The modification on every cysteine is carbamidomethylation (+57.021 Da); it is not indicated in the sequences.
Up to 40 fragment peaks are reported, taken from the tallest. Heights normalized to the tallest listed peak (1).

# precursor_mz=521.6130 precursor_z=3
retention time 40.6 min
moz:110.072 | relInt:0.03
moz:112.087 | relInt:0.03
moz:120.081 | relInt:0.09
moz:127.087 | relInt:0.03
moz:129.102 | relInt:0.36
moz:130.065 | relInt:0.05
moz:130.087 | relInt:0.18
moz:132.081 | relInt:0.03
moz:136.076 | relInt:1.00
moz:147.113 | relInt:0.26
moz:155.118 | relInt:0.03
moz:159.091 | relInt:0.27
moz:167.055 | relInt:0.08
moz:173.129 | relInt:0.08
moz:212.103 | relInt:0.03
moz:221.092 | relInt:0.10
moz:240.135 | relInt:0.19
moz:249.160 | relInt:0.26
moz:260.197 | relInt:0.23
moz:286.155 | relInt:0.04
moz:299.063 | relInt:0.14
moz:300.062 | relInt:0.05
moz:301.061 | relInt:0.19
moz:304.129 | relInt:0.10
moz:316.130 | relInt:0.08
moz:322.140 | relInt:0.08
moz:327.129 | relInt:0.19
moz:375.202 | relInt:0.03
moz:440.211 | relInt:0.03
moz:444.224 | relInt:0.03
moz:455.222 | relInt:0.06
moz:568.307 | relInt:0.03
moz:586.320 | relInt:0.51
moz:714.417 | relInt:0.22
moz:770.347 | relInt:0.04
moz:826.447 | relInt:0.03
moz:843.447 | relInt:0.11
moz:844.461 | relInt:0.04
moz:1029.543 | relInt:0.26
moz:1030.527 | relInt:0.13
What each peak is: 147.11 -> y1+ | 260.20 -> y2+ | 586.32 -> y5+ | 714.42 -> y6+ | 1029.54 -> y8+ | 129.10 -> y1-H2O+ | 130.09 -> y1-NH3+ | 568.31 -> y5-H2O+ | 249.16 -> a2+ | 212.10 -> internal-PN | 221.09 -> internal-YG | 286.16 -> internal-VW | 304.13 -> internal-YGT-H2O | 316.13 -> internal-WE | 322.14 -> internal-YGT | 327.13 -> internal-PND | 440.21 -> internal-PNDL | 444.22 -> internal-WEK | 455.22 -> internal-KPND | 136.08 -> Y immonium | 159.09 -> W immonium
Assignment: IYGTVWEKPNDLK
Estimated confidence: 99%
Modified residues: none; Molecular formula: C73H111N17O21; Monoisotopic mass: 1561.8140 Da; Precursor mass error: +2.0 ppm; Explained intensity: 76%; Backbone bonds with an ion: 5 of 12; Precursor neutral mass: 1561.817 Da; Order not shown by the fragments: I1-V5, W6-E7, P9-D11

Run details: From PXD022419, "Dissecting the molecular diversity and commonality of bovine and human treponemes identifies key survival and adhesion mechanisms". Conditions of this sample: organism: Treponema pedis; material: cell pellet. Digestion: trypsin. The mass spectrometer used for acquisition was Q Exactive.